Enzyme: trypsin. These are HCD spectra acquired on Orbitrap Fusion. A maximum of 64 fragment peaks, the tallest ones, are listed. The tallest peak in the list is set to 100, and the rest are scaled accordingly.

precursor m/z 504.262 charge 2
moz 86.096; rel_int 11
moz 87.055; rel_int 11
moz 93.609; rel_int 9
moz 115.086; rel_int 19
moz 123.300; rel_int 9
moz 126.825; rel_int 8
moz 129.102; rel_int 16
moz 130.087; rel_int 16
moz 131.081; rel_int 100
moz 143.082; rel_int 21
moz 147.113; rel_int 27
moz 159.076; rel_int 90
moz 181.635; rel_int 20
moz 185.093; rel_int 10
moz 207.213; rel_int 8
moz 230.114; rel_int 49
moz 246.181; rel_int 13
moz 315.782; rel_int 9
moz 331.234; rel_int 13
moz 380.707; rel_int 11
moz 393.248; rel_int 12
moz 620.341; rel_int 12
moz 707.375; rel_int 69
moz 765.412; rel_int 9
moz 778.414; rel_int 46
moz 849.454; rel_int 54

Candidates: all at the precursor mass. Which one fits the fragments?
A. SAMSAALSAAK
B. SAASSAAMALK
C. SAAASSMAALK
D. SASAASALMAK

Final answer: C, SAAASSMAALK.

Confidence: confident, 99%
Interpreted peaks: 131.081 a2; 159.076 b2; 707.375 y7; 849.454 y9; 230.114 b3; 778.414 y8; 147.113 y1; 143.082 internal-AA; 115.086 internal-AA-CO; 129.102 y1-H2O; 130.087 y1-NH3; 331.234 y3; 620.341 y6; 86.096 L/I immonium; 380.707 y8-H2O 2+